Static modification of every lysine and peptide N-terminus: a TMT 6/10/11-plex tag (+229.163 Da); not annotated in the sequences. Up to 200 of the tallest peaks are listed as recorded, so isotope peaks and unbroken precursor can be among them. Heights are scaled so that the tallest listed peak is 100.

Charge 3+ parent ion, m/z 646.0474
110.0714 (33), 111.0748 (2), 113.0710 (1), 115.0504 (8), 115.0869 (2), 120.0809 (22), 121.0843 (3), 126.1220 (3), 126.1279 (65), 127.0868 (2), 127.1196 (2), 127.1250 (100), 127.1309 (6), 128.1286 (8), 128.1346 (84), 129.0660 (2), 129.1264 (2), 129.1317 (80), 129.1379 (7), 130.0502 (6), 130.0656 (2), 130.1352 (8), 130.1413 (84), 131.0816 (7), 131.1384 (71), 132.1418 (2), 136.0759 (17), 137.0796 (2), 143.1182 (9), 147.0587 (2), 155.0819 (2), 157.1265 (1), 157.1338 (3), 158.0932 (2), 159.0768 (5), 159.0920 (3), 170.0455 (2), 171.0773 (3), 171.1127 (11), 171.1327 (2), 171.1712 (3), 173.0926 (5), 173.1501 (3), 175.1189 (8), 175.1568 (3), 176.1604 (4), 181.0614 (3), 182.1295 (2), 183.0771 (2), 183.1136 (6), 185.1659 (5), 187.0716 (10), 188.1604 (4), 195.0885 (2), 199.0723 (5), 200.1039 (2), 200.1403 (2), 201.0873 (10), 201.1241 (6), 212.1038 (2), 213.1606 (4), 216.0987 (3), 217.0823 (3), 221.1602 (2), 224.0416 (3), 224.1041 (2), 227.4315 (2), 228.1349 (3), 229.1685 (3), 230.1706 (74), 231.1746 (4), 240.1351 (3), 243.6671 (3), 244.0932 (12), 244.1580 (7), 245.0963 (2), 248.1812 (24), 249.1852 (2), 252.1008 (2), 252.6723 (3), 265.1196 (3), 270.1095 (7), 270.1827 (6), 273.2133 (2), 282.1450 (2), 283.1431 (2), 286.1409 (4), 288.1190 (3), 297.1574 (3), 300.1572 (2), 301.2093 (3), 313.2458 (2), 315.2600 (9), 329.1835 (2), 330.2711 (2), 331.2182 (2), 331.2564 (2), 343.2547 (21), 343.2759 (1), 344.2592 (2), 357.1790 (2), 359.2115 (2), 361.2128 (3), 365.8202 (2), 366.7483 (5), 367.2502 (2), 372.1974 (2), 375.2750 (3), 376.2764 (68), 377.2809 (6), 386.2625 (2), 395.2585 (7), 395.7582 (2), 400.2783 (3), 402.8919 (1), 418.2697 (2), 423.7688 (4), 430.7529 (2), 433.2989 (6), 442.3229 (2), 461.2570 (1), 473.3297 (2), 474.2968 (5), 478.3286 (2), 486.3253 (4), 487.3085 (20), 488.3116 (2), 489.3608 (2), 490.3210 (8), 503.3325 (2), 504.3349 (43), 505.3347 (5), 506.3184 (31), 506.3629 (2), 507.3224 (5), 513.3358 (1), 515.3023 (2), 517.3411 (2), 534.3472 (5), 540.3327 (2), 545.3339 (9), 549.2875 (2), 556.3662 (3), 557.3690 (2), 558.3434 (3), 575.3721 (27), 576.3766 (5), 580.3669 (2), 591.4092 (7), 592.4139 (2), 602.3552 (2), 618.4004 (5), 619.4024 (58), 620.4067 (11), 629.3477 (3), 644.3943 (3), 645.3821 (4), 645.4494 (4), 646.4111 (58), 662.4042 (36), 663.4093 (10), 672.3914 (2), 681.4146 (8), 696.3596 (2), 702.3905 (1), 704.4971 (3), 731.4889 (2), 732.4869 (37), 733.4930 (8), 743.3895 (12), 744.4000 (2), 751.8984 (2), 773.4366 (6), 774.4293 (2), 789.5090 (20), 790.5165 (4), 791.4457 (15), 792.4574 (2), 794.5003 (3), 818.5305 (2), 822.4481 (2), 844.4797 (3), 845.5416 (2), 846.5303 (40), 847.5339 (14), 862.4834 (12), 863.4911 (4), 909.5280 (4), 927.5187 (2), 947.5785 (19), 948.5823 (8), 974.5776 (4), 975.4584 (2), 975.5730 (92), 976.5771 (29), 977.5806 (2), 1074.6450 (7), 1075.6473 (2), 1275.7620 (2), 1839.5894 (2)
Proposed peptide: LYILGGEVAESAQK
Assignment confidence: firm, 99%
PTMs: only the fixed ones
Calculated monoisotopic mass: 1935.1083 Da
Precursor error: +6.2 ppm
Bonds covered: 13 of 13
Species: Homo sapiens
Precursor neutral mass: 1935.120 Da
Peak assignments: 115.0504 internal GG, 126.1220 reporter ion, 126.1279 reporter ion, 127.1196 reporter ion, 127.1250 reporter ion, 127.1309 reporter ion, 128.1286 reporter ion, 128.1346 reporter ion, 129.1264 reporter ion, 129.1317 reporter ion, 129.1379 reporter ion, 130.1352 reporter ion, 130.1413 reporter ion, 131.0816 internal SA-28, 131.1384 reporter ion, 132.1418 reporter ion+i, 136.0759 immonium Y, 137.0796 immonium Y+i, 143.1182 internal LG-28, 159.0768 internal SA, 171.1127 internal LG, 173.0926 internal AE-28, 183.0771 internal AE-18, 187.0716 internal GE, 199.0723 internal ES-18, 200.1039 internal AQ, 201.0873 internal AE, 217.0823 internal ES, 228.1349 internal LGG, 230.1706 cleaved tag, 231.1746 cleaved tag+i, 244.0932 internal GGE, 244.1580 y2-17(2+), 245.0963 internal GGE+i, 252.6723 y2(2+), 270.1095 internal AES-18, 282.1450 internal EVA-18, 286.1409 internal GEV, 288.1190 internal AES, 300.1572 internal EVA, 315.2600 a1, 343.2547 b1, 344.2592 b1+i, 357.1790 internal LGGE, 376.2764 y1, 377.2809 y1+i, 478.3286 a2, 486.3253 y2-18, 487.3085 y2-17, 488.3116 y2-17+i, 504.3349 y2, 505.3347 y2+i, 506.3184 b2, 507.3224 b2+i, 558.3434 y3-17, 575.3721 y3, 576.3766 y3+i, 591.4092 a3, 592.4139 a3+i, 619.4024 b3, 620.4067 b3+i, 644.3943 y4-18, 662.4042 y4, 663.4093 y4+i, 704.4971 a4, 732.4869 b4, 733.4930 b4+i, 773.4366 y5-18, 789.5090 b5, 790.5165 b5+i, 791.4457 y5, 818.5305 a6, 844.4797 y6-18, 846.5303 b6, 847.5339 b6+i, 862.4834 y6, 863.4911 y6+i, 947.5785 a7, 948.5823 a7+i, 975.5730 b7, 976.5771 b7+i, 977.5806 b7+2i, 1074.6450 b8, 1075.6473 b8+i

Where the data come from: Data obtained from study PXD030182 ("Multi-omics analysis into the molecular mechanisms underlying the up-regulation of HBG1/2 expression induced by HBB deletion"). Sampled organism(s): Homo sapiens. The study asks how homozygous knockout of HBB in the human erythroid progenitor cell line HUDEP2 leads to up-regulation of HBG1/2 (fetal globin). Wild-type and HBB-knockout cells (three biological replicates each) were compared by ATAC-seq, RNA-seq, TMT-labelled proteomics and TiO2-enriched phosphoproteomics. Sample conditions: strain: HUDEP2; material: cells; mixed conditions: wild type and HBB knockout. The peptides come from proteins digested with trypsin. Fragmentation was carried out by HCD, with LTQ Orbitrap as the instrument.